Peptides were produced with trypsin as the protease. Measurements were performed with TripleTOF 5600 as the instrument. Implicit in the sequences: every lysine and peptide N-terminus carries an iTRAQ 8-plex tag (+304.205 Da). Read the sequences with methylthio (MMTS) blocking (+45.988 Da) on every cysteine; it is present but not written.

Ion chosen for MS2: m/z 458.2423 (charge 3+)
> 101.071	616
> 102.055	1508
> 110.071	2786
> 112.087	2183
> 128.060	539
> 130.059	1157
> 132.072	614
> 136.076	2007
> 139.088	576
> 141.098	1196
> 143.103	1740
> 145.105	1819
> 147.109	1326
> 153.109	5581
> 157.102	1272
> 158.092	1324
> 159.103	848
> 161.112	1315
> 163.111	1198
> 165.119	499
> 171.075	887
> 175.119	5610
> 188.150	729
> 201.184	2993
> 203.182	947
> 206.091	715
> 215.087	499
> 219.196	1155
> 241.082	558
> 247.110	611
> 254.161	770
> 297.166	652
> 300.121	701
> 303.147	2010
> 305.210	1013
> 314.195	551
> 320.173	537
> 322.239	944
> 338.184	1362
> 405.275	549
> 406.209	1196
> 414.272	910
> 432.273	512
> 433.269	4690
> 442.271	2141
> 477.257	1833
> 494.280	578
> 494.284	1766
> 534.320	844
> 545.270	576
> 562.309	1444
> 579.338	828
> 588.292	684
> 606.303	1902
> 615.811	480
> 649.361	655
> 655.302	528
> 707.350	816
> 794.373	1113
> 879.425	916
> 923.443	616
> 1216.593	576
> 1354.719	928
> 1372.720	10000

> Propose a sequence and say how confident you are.
QESTEYRR - fairly confident

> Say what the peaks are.
101.071	Imm-Q
102.055	Imm-E
112.087	Imm-R-17
136.076	Imm-Y
158.092	y1-17
175.119	y1
305.210	intact tag
314.195	y2-17
405.275	a1
406.209	y6^2
433.269	b1
477.257	y3-17
494.284	y3
534.320	a2
562.309	b2
606.303	y4-17
707.350	y5-17
794.373	y6-17
879.425	b5

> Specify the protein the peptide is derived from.
Vimentin (VIM, P08670), residues 314 to 321.

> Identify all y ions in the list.
y1, y3 and y6.

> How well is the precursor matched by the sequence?
Theoretical m/z = 458.2423, thus error = +0.1 ppm.